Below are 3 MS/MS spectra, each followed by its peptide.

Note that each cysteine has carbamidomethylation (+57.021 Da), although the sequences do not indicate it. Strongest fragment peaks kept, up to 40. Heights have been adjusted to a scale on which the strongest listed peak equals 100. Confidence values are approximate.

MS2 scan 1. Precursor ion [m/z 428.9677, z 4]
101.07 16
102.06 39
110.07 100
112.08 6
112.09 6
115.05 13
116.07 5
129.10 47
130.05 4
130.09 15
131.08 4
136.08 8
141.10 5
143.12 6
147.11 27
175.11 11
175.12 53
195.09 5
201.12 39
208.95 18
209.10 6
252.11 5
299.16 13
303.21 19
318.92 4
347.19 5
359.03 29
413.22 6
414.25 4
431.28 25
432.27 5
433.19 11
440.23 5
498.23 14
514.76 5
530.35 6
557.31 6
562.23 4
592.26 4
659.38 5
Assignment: RM(ox)EELHNQEVQKR
Estimated confidence: secure
Chemical formula: C69H117N25O24S
Precursor mass error: -0.4 ppm
Bonds covered: 7 of 12
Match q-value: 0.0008
Protein's organism: Homo sapiens
Precursor neutral mass: 1711.842 Da
Peaks accounted for: 101.07 is imm Q, 102.06 is imm E, 110.07 is imm H, 112.09 is imm R-NH3, 175.12 is y1, 303.21 is y2, 414.25 is y3-NH3, 431.28 is y3, 433.19 is b3, 498.23 is b4-CH4SO, 530.35 is y4, 562.23 is b4, 592.26 is b9(2+), 659.38 is y5

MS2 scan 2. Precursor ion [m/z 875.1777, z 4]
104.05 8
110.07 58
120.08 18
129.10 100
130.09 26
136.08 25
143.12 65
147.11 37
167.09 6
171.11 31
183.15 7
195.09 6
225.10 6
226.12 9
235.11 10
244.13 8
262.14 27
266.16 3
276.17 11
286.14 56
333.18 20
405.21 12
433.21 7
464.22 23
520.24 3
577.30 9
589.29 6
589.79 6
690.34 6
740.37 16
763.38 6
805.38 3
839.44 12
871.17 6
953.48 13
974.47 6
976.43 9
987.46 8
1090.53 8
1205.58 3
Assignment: GIDFKEDGNILGHKLEYNYNSHNVYIMADK
Estimated confidence: secure
Chemical formula: C156H233N41O49S
Precursor mass error: +2.7 ppm
Bonds covered: 17 of 29
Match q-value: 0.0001
Protein's organism: Aequorea victoria
Precursor neutral mass: 3496.682 Da
Peaks accounted for: 104.05 is imm M, 110.07 is imm H, 120.08 is imm F, 129.10 is y1-H2O, 130.09 is y1-NH3, 136.08 is imm Y, 143.12 is a2, 147.11 is y1, 167.09 is y3(2+), 171.11 is b2, 195.09 is internal GH, 225.10 is internal SH, 244.13 is y2-H2O, 262.14 is y2, 266.16 is internal HK, 276.17 is internal FK, 286.14 is b3, 333.18 is y3, 405.21 is a4, 433.21 is b4, 464.22 is y4, 520.24 is internal DFKE, 577.30 is y5, 589.29 is y10(2+), 589.79 is y10(2+) isotope, 690.34 is b6, 740.37 is y6, 805.38 is b7, 839.44 is y7, 953.48 is y8, 974.47 is b25(3+), 976.43 is b9, 987.46 is y16(2+), 1090.53 is y9

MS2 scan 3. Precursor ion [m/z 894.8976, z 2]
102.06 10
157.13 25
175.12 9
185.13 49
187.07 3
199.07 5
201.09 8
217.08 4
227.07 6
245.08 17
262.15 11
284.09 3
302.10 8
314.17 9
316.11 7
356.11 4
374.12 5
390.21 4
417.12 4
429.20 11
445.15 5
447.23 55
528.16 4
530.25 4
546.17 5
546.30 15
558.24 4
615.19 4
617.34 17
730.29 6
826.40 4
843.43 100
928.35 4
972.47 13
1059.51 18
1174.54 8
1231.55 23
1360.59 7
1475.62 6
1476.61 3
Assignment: LAEDEGDSEPEAVGQSR
Estimated confidence: secure
Chemical formula: C71H113N21O33
Precursor mass error: -0.2 ppm
Bonds covered: 14 of 16
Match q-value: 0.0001
Protein's organism: Homo sapiens
Precursor neutral mass: 1787.781 Da
Peaks accounted for: 102.06 is imm E, 157.13 is a2, 175.12 is y1, 185.13 is b2, 187.07 is internal EG, 199.07 is internal SE-H2O, 201.09 is internal AE, 217.08 is internal SE, 227.07 is internal ED-H2O, 245.08 is internal ED, 262.15 is y2, 284.09 is internal DEG-H2O, 302.10 is internal DEG, 314.17 is b3, 316.11 is internal AED, 356.11 is internal EDE-H2O, 374.12 is internal EDE, 390.21 is y3, 417.12 is internal DEGD, 429.20 is b4, 445.15 is internal AEDE, 447.23 is y4, 530.25 is a5, 546.30 is y5, 558.24 is b5, 617.34 is y6, 730.29 is b7, 826.40 is y8-NH3, 843.43 is y8, 928.35 is b9-H2O, 972.47 is y9, 1059.51 is y10, 1174.54 is y11, 1231.55 is y12, 1360.59 is y13, 1475.62 is y14

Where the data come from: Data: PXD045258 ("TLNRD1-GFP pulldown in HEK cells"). This sample is of Homo sapiens origin. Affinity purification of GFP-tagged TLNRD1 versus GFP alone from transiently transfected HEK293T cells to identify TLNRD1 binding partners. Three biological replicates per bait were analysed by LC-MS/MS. The peptides come from proteins digested with trypsin. Note that the data were acquired on Orbitrap Fusion Lumos with HCD fragmentation.